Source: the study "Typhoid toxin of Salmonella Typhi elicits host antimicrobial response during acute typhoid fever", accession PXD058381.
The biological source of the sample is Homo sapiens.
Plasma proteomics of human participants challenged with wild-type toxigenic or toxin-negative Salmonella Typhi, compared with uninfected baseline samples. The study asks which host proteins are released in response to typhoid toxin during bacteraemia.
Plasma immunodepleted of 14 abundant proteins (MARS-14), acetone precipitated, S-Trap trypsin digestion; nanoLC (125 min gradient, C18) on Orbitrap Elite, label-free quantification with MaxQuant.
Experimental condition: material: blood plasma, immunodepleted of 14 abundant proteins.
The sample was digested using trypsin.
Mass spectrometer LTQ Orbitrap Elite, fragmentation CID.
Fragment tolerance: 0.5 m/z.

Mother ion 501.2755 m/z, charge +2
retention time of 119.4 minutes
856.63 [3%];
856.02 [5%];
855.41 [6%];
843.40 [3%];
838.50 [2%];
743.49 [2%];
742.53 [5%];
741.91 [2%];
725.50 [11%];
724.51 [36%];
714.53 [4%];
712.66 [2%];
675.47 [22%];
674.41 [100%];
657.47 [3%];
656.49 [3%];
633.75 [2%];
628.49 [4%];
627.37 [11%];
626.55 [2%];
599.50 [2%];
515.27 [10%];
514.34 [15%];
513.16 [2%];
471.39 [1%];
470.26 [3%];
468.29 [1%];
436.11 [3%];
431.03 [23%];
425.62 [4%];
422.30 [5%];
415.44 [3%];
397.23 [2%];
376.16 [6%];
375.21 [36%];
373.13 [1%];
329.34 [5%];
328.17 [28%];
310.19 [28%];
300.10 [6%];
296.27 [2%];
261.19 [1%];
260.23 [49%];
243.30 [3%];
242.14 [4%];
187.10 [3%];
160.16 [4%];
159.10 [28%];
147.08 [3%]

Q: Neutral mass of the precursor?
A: M = (m/z − 1.00728) × 2 = 1000.536 Da.

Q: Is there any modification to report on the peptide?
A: Reportable modification: yes; formylation on the N-terminus.

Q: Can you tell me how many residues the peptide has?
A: Peptide length = 7 residues.

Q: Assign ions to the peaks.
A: y5 at 674.41, y2 at 260.23, y3 at 375.21, b2-H2O at 310.19, imm W at 159.10, b2 at 328.17, y6²⁺ at 431.03, y5+i at 675.47, b3 at 514.34, b4 at 627.37, a2 at 300.10, y3+i at 376.16, b6 at 855.41, b5 at 742.53, y2-H2O at 242.14, b4+i at 628.49, y1 at 147.08, y5-H2O at 656.49, y4-H2O at 470.26, y6-NH3 at 843.40, b5+i at 743.49

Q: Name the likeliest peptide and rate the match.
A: (fo)-LWWLDLK
Assignment confidence: 85%

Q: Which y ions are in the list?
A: y1, y2, y3, y5 and y6.

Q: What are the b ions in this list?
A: b2, b3, b4, b5 and b6.

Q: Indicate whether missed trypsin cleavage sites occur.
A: There are none.

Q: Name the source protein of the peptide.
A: Hemopexin (HPX, P02790), residues 380 to 386.